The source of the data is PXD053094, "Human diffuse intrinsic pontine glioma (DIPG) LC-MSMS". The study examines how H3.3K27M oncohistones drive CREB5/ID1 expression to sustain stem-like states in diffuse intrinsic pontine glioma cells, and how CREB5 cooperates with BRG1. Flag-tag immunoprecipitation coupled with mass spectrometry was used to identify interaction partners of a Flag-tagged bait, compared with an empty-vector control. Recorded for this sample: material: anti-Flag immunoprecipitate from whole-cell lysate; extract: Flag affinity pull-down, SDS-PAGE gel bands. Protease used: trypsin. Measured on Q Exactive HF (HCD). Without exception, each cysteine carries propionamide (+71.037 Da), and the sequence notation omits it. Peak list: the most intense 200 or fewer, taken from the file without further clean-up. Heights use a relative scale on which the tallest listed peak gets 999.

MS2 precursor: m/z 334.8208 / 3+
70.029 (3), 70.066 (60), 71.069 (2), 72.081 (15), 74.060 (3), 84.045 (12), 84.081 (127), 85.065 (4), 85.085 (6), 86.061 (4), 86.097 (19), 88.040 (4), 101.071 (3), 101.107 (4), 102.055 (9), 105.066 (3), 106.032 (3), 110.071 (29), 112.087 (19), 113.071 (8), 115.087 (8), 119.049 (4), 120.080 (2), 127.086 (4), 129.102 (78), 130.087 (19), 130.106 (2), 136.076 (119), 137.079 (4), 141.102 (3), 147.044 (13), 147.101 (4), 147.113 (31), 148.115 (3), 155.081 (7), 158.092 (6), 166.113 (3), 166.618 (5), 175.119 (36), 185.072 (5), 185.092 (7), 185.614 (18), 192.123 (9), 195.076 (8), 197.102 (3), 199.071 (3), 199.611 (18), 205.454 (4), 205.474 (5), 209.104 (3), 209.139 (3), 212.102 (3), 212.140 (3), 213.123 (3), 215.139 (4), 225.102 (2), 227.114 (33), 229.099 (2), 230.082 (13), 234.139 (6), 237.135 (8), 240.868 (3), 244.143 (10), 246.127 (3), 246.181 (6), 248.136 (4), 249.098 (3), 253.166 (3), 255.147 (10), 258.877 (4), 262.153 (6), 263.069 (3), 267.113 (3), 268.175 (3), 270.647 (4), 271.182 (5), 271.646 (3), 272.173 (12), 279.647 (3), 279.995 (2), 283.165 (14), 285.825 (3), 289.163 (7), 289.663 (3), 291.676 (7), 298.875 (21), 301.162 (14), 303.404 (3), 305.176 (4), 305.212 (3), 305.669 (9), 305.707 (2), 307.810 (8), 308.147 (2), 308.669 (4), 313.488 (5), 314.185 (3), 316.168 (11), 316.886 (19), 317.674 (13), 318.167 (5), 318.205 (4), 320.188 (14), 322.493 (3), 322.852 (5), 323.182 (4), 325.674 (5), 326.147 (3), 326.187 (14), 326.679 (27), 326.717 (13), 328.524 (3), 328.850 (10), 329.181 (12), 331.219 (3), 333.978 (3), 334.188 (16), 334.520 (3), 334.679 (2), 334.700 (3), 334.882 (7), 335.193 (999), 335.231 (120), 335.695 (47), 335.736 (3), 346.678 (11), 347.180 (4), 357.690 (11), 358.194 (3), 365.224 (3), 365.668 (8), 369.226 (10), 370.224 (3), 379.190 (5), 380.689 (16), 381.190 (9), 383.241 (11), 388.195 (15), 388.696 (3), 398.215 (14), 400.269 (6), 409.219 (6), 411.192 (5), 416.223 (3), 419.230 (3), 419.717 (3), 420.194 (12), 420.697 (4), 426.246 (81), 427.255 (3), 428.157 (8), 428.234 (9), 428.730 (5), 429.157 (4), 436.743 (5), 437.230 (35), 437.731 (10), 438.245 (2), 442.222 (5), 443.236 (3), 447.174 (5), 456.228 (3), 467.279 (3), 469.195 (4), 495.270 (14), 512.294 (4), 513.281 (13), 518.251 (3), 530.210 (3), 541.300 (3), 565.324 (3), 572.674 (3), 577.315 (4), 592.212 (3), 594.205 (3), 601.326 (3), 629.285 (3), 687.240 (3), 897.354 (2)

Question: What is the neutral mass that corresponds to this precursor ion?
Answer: 1001.441 Da, obtained as 3 × (m/z − 1.00728).

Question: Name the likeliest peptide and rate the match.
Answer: YM(ox)DGHHVK, probability 0.99

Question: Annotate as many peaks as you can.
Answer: 72.081 is immonium V; 74.060 is y(1)++; 84.081 is immonium K-NH3; 85.085 is immonium K-NH3 isotope; 88.040 is immonium D; 101.107 is immonium K; 110.071 is immonium H; 129.102 is y(1)-H2O; 130.087 is y(1)-NH3; 130.106 is y(1)-H2O isotope; 136.076 is immonium Y; 137.079 is immonium Y isotope; 147.113 is y(1); 148.115 is y(1) isotope; 192.123 is y(3)++; 246.181 is y(2); 289.163 is y(5)++; 289.663 is y(5)++ isotope; 313.488 is p-CH4SO+++; 346.678 is y(6)++; 347.180 is y(6)++ isotope; 383.241 is y(3); 388.195 is y(7)-CH4SO++; 388.696 is y(7)-CH4SO++ isotope; 411.192 is y(7)-H2O++; 420.194 is y(7)++; 420.697 is y(7)++ isotope; 577.315 is y(5)

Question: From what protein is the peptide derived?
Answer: Mitochondrial import inner membrane translocase subunit TIM50 (TIMM50, Q3ZCQ8), residues 225 to 232.

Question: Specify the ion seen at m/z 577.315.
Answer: Ion y(5) is the peak at m/z 577.315: the last 5 residues (GHHVK), charge 1+.

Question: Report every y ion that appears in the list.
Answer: y1, y2, y3, y5, y6 and y7.